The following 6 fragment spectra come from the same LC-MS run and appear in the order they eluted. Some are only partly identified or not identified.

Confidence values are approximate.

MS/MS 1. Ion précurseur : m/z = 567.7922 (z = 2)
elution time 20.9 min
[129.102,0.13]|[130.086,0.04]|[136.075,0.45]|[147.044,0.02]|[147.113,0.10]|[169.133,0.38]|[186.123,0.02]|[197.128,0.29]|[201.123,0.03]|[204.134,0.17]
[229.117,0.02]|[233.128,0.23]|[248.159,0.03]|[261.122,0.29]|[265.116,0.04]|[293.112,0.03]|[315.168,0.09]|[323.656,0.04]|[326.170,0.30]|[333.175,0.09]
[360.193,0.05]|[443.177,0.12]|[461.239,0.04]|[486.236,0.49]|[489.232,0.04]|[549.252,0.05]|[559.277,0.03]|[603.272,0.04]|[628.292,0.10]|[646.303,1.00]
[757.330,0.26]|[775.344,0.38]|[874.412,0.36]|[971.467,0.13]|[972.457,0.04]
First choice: YPVKPSEEGK picked at isotope +1 [0.90]
Share of listed intensity explained: 62%
Bond coverage: 7 of 9
Interpreted peaks:
[129.102,0.13] y1-H2O|[130.086,0.04] y1-NH3|[136.075,0.45] Imm-Y|[147.044,0.02] n/a|[147.113,0.10] y1|[169.133,0.38] internal PV-CO|[186.123,0.02] y2-H2O|[197.128,0.29] internal PV|[201.123,0.03] n/a|[204.134,0.17] y2
[229.117,0.02] n/a|[233.128,0.23] a2|[248.159,0.03] n/a|[261.122,0.29] b2|[265.116,0.04] n/a|[293.112,0.03] n/a|[315.168,0.09] y3-H2O|[323.656,0.04] y6(2+)|[326.170,0.30] n/a|[333.175,0.09] y3
[360.193,0.05] b3|[443.177,0.12] internal PSEE|[461.239,0.04] n/a|[486.236,0.49] n/a|[489.232,0.04] n/a|[549.252,0.05] y5|[559.277,0.03] n/a|[603.272,0.04] n/a|[628.292,0.10] y6-H2O|[646.303,1.00] y6
[757.330,0.26] n/a|[775.344,0.38] n/a|[874.412,0.36] n/a|[971.467,0.13] n/a|[972.457,0.04] n/a

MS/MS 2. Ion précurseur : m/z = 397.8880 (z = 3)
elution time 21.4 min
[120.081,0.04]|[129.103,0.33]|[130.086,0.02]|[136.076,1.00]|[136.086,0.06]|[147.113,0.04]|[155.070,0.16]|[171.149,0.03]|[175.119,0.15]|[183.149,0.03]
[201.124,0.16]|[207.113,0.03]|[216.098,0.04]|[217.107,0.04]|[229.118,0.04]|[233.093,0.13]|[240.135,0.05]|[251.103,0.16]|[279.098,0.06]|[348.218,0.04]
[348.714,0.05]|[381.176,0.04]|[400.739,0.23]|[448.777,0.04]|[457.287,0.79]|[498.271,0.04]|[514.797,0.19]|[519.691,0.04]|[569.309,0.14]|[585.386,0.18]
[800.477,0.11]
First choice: YDLSQKPGKR [0.99]
Share of listed intensity explained: 72%
Bond coverage: 6 of 9
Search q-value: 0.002
Interpreted peaks:
[120.081,0.04] n/a|[129.103,0.33] n/a|[130.086,0.02] n/a|[136.076,1.00] Imm-Y|[136.086,0.06] n/a|[147.113,0.04] n/a|[155.070,0.16] n/a|[171.149,0.03] n/a|[175.119,0.15] y1|[183.149,0.03] n/a
[201.124,0.16] internal LS|[207.113,0.03] n/a|[216.098,0.04] internal SQ|[217.107,0.04] n/a|[229.118,0.04] internal DL|[233.093,0.13] n/a|[240.135,0.05] n/a|[251.103,0.16] a2|[279.098,0.06] b2|[348.218,0.04] n/a
[348.714,0.05] y6-NH3(2+)|[381.176,0.04] n/a|[400.739,0.23] y7(2+)|[448.777,0.04] y8-NH3(2+)|[457.287,0.79] y4|[498.271,0.04] n/a|[514.797,0.19] y9(2+)|[519.691,0.04] n/a|[569.309,0.14] n/a|[585.386,0.18] y5
[800.477,0.11] y7

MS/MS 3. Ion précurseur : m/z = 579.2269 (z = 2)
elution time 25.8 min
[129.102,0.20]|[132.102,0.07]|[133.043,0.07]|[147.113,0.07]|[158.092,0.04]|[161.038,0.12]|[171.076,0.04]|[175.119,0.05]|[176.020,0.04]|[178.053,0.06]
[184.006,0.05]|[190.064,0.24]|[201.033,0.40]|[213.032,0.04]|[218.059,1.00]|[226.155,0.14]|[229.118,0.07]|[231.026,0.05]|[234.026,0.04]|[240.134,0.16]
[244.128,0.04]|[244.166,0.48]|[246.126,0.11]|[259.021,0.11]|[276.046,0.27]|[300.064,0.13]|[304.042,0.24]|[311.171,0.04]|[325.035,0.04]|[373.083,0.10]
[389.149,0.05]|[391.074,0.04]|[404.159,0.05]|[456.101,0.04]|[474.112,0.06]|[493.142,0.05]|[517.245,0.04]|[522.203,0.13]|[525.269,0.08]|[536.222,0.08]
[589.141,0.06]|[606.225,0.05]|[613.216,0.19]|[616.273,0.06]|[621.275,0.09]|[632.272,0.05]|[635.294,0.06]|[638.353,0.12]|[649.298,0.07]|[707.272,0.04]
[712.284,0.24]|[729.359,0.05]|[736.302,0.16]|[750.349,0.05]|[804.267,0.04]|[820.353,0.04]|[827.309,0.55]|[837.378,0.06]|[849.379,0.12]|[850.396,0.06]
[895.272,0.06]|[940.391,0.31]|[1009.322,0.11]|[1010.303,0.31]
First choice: C(cam)GDGMVC(cam)SNR picked at isotope +2 [0.55]
Interpreted peaks:
[129.102,0.20] n/a|[132.102,0.07] n/a|[133.043,0.07] a1|[147.113,0.07] n/a|[158.092,0.04] y1-NH3|[161.038,0.12] n/a|[171.076,0.04] n/a|[175.119,0.05] y1|[176.020,0.04] n/a|[178.053,0.06] n/a
[184.006,0.05] n/a|[190.064,0.24] a2|[201.033,0.40] n/a|[213.032,0.04] n/a|[218.059,1.00] b2|[226.155,0.14] n/a|[229.118,0.07] n/a|[231.026,0.05] n/a|[234.026,0.04] n/a|[240.134,0.16] n/a
[244.128,0.04] n/a|[244.166,0.48] n/a|[246.126,0.11] n/a|[259.021,0.11] n/a|[276.046,0.27] n/a|[300.064,0.13] n/a|[304.042,0.24] n/a|[311.171,0.04] n/a|[325.035,0.04] n/a|[373.083,0.10] n/a
[389.149,0.05] n/a|[391.074,0.04] n/a|[404.159,0.05] n/a|[456.101,0.04] n/a|[474.112,0.06] n/a|[493.142,0.05] n/a|[517.245,0.04] n/a|[522.203,0.13] n/a|[525.269,0.08] n/a|[536.222,0.08] y4
[589.141,0.06] n/a|[606.225,0.05] n/a|[613.216,0.19] n/a|[616.273,0.06] n/a|[621.275,0.09] n/a|[632.272,0.05] n/a|[635.294,0.06] y5|[638.353,0.12] n/a|[649.298,0.07] n/a|[707.272,0.04] n/a
[712.284,0.24] n/a|[729.359,0.05] n/a|[736.302,0.16] n/a|[750.349,0.05] n/a|[804.267,0.04] n/a|[820.353,0.04] n/a|[827.309,0.55] n/a|[837.378,0.06] n/a|[849.379,0.12] n/a|[850.396,0.06] n/a
[895.272,0.06] n/a|[940.391,0.31] n/a|[1009.322,0.11] n/a|[1010.303,0.31] n/a

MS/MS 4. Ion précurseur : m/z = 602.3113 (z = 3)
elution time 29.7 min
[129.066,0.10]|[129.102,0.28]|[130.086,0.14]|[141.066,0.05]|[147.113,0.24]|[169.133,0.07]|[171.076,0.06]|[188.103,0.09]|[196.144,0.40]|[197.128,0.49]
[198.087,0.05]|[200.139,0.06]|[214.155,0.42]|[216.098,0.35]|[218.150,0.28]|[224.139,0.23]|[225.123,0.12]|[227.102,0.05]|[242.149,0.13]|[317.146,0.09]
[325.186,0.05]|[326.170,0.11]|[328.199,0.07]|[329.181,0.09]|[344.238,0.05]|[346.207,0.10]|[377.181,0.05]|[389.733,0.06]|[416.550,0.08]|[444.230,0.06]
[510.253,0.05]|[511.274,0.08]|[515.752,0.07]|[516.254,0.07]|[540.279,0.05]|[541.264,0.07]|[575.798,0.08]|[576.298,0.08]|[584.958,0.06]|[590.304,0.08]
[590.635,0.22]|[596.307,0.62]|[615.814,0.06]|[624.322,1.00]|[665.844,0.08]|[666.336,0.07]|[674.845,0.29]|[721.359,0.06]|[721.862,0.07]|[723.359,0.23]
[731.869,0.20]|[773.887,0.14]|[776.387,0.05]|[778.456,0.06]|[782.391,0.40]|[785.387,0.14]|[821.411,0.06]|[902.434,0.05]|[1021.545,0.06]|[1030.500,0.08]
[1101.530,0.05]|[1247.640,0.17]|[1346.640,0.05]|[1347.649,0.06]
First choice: QLTNTPEQDRYLQAK [0.99]
Share of listed intensity explained: 75%
Bond coverage: 11 of 14
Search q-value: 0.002
Protein: Snake venom metalloproteinase-disintegrin-like mocarhagin (Q10749)
Position in protein: 190-204
Interpreted peaks:
[129.066,0.10] n/a|[129.102,0.28] y1-H2O|[130.086,0.14] y1-NH3|[141.066,0.05] n/a|[147.113,0.24] y1|[169.133,0.07] n/a|[171.076,0.06] n/a|[188.103,0.09] internal TN-CO|[196.144,0.40] n/a|[197.128,0.49] n/a
[198.087,0.05] internal TN-H2O|[200.139,0.06] y2-H2O|[214.155,0.42] a2|[216.098,0.35] internal TN|[218.150,0.28] y2|[224.139,0.23] b2-H2O|[225.123,0.12] b2-NH3|[227.102,0.05] internal PE|[242.149,0.13] b2|[317.146,0.09] internal TNT
[325.186,0.05] b3-H2O|[326.170,0.11] b3-NH3|[328.199,0.07] y3-H2O|[329.181,0.09] y3-NH3|[344.238,0.05] n/a|[346.207,0.10] y3|[377.181,0.05] n/a|[389.733,0.06] y6(2+)|[416.550,0.08] n/a|[444.230,0.06] n/a
[510.253,0.05] n/a|[511.274,0.08] y8(2+)|[515.752,0.07] n/a|[516.254,0.07] n/a|[540.279,0.05] b5-H2O|[541.264,0.07] b5-NH3|[575.798,0.08] y9(2+)|[576.298,0.08] y9(2+) 13C|[584.958,0.06] n/a|[590.304,0.08] n/a
[590.635,0.22] n/a|[596.307,0.62] p-H2O(3+)|[615.814,0.06] y10-NH3(2+)|[624.322,1.00] y10(2+)|[665.844,0.08] y11-H2O(2+)|[666.336,0.07] y11-NH3(2+)|[674.845,0.29] y11(2+)|[721.359,0.06] b12-H2O(2+)|[721.862,0.07] b12-H2O(2+) 13C|[723.359,0.23] y12-NH3(2+)
[731.869,0.20] y12(2+)|[773.887,0.14] n/a|[776.387,0.05] n/a|[778.456,0.06] y6|[782.391,0.40] y13(2+)|[785.387,0.14] b13-H2O(2+)|[821.411,0.06] n/a|[902.434,0.05] n/a|[1021.545,0.06] y8|[1030.500,0.08] n/a
[1101.530,0.05] n/a|[1247.640,0.17] y10|[1346.640,0.05] b11|[1347.649,0.06] b11 13C

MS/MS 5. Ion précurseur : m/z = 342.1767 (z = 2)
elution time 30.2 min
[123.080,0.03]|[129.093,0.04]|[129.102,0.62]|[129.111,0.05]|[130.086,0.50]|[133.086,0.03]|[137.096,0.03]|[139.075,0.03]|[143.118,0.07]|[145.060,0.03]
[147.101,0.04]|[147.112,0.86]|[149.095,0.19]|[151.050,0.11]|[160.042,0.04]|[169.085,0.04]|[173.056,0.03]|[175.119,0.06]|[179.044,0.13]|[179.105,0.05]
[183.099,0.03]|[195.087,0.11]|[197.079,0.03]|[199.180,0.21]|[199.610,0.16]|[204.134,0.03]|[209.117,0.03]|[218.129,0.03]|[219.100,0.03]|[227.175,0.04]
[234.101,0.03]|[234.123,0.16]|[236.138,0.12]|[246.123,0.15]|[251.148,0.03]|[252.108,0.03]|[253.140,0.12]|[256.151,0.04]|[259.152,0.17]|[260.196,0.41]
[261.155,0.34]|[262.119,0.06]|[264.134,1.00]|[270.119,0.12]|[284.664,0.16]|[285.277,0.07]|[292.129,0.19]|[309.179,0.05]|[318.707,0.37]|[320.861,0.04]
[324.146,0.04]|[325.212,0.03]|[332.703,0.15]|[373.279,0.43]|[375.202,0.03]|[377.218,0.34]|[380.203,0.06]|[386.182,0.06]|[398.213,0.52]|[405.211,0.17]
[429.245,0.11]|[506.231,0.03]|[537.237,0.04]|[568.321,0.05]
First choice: DGIHGGK [0.99]
Share of listed intensity explained: 37%
Bond coverage: 6 of 6
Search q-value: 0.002
Interpreted peaks:
[123.080,0.03] n/a|[129.093,0.04] n/a|[129.102,0.62] y1-H2O|[129.111,0.05] n/a|[130.086,0.50] y1-NH3|[133.086,0.03] n/a|[137.096,0.03] n/a|[139.075,0.03] n/a|[143.118,0.07] n/a|[145.060,0.03] a2
[147.101,0.04] n/a|[147.112,0.86] y1|[149.095,0.19] n/a|[151.050,0.11] n/a|[160.042,0.04] n/a|[169.085,0.04] n/a|[173.056,0.03] b2|[175.119,0.06] n/a|[179.044,0.13] n/a|[179.105,0.05] n/a
[183.099,0.03] n/a|[195.087,0.11] n/a|[197.079,0.03] n/a|[199.180,0.21] n/a|[199.610,0.16] y4(2+)|[204.134,0.03] y2|[209.117,0.03] n/a|[218.129,0.03] n/a|[219.100,0.03] n/a|[227.175,0.04] n/a
[234.101,0.03] n/a|[234.123,0.16] n/a|[236.138,0.12] n/a|[246.123,0.15] n/a|[251.148,0.03] n/a|[252.108,0.03] internal HGG|[253.140,0.12] n/a|[256.151,0.04] y5(2+)|[259.152,0.17] n/a|[260.196,0.41] n/a
[261.155,0.34] y3|[262.119,0.06] n/a|[264.134,1.00] n/a|[270.119,0.12] n/a|[284.664,0.16] y6(2+)|[285.277,0.07] n/a|[292.129,0.19] n/a|[309.179,0.05] n/a|[318.707,0.37] n/a|[320.861,0.04] n/a
[324.146,0.04] n/a|[325.212,0.03] n/a|[332.703,0.15] n/a|[373.279,0.43] n/a|[375.202,0.03] n/a|[377.218,0.34] n/a|[380.203,0.06] y4-H2O|[386.182,0.06] n/a|[398.213,0.52] y4|[405.211,0.17] n/a
[429.245,0.11] n/a|[506.231,0.03] n/a|[537.237,0.04] b6|[568.321,0.05] y6

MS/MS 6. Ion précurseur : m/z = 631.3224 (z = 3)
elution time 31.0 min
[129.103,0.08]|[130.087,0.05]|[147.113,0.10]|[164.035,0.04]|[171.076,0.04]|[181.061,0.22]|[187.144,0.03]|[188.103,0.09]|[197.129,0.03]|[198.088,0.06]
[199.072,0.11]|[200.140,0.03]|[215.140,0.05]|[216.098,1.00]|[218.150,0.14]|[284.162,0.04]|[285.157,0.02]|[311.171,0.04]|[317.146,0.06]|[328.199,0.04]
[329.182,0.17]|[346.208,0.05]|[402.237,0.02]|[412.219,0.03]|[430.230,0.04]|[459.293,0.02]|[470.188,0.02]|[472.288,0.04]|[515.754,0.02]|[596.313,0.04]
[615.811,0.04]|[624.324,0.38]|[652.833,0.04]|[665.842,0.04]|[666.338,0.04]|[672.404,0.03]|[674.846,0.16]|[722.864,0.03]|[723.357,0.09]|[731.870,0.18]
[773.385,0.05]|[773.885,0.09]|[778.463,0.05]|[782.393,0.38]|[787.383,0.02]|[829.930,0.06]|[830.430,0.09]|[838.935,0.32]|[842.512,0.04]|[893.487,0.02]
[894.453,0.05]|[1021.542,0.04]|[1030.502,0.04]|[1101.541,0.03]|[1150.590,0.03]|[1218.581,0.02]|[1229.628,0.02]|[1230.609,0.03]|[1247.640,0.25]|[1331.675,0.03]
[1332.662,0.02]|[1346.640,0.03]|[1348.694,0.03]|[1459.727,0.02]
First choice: SQLTNTPEQDRYLQAK [0.99]
Share of listed intensity explained: 86%
Bond coverage: 13 of 15
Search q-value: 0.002
Protein: Snake venom metalloproteinase-disintegrin-like mocarhagin (Q10749)
Position in protein: 189-204
Interpreted peaks:
[129.103,0.08] y1-H2O|[130.087,0.05] y1-NH3|[147.113,0.10] y1|[164.035,0.04] n/a|[171.076,0.04] n/a|[181.061,0.22] n/a|[187.144,0.03] internal LT-CO|[188.103,0.09] a2|[197.129,0.03] internal LT-H2O|[198.088,0.06] b2-H2O
[199.072,0.11] b2-NH3|[200.140,0.03] y2-H2O|[215.140,0.05] internal LT|[216.098,1.00] b2|[218.150,0.14] y2|[284.162,0.04] n/a|[285.157,0.02] n/a|[311.171,0.04] b3-H2O|[317.146,0.06] internal TNT|[328.199,0.04] y3-H2O
[329.182,0.17] b3|[346.208,0.05] y3|[402.237,0.02] a4|[412.219,0.03] b4-H2O|[430.230,0.04] b4|[459.293,0.02] y4|[470.188,0.02] internal PEQD|[472.288,0.04] n/a|[515.754,0.02] n/a|[596.313,0.04] n/a
[615.811,0.04] y10-NH3(2+)|[624.324,0.38] y10(2+)|[652.833,0.04] n/a|[665.842,0.04] y11-H2O(2+)|[666.338,0.04] y11-NH3(2+)|[672.404,0.03] n/a|[674.846,0.16] y11(2+)|[722.864,0.03] y12-H2O(2+)|[723.357,0.09] y12-NH3(2+)|[731.870,0.18] y12(2+)
[773.385,0.05] y13-H2O(2+)|[773.885,0.09] b13(2+)|[778.463,0.05] y6|[782.393,0.38] y13(2+)|[787.383,0.02] n/a|[829.930,0.06] y14-H2O(2+)|[830.430,0.09] y14-NH3(2+)|[838.935,0.32] y14(2+)|[842.512,0.04] n/a|[893.487,0.02] y7
[894.453,0.05] y15-NH3(2+)|[1021.542,0.04] y8|[1030.502,0.04] n/a|[1101.541,0.03] n/a|[1150.590,0.03] y9|[1218.581,0.02] n/a|[1229.628,0.02] y10-H2O|[1230.609,0.03] y10-NH3|[1247.640,0.25] y10|[1331.675,0.03] n/a
[1332.662,0.02] n/a|[1346.640,0.03] n/a|[1348.694,0.03] y11|[1459.727,0.02] n/a

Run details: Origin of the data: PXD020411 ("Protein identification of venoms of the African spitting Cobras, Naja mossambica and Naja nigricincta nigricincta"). Species in the dataset: Naja mossambica and Naja nigricincta nigricincta. Proteomic identification of the crude venoms of two southern African spitting cobras, Naja mossambica and Naja nigricincta nigricincta. Venoms were analysed after silver-stained or unstained SDS-PAGE with in-gel digestion, after acetonitrile precipitation with in-solution digestion, or without digestion; unstained gel samples were re-run with precursor exclusion lists to increase identifications. The sample was digested using trypsin.